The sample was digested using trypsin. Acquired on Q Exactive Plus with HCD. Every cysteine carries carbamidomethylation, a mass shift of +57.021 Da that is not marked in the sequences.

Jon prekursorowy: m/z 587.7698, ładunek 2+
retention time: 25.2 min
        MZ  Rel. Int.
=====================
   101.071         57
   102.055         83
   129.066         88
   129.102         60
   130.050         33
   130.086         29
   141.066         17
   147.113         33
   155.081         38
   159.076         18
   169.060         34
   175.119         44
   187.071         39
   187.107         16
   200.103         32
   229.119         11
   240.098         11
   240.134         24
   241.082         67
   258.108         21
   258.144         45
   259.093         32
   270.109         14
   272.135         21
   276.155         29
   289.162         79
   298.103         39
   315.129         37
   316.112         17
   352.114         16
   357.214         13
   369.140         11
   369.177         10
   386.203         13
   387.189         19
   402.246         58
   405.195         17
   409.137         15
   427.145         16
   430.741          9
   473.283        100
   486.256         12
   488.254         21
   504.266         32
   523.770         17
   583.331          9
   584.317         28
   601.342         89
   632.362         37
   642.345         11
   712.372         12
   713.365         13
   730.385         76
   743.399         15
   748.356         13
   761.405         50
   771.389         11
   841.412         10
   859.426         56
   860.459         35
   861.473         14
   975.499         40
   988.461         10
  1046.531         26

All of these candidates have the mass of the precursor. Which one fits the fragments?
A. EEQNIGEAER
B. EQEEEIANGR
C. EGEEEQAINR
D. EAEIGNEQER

EGEEEQAINR (C). Count the b and y ions that match: 2 for A, 2 for B, 10 for C and 1 for D.

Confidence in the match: very high, 99%
Peak assignments: y1 at 175.119 | y2 at 289.162 | y3 at 402.246 | y4 at 473.283 | y5 at 601.342 | y6 at 730.385 | y7 at 859.426 | y8 at 988.461 | b2 at 187.071 | b3 at 316.112 | y2-NH3 at 272.135 | y5-NH3 at 584.317 | y6-H2O at 712.372 | y7-H2O at 841.412 | b2-H2O at 169.060 | b3-H2O at 298.103 | b4-H2O at 427.145 | a1 at 102.055 | a2 at 159.076 | int. EQ-H2O at 240.098 | int. EE-H2O at 241.082 | int. EQ at 258.108 | int. EE at 259.093 | imm Q at 101.071
Likely also present: GAADVEKVEEK, 2+, precursor 587.80. Ions: b2 at 129.066 | y1 at 147.113 | b3 at 200.103 | y2 at 276.155 | b4 at 315.129 | y3 at 405.195 | y4 at 504.266 | y5 at 632.362 | y6 at 761.405 | y8 at 975.499 | y9 at 1046.531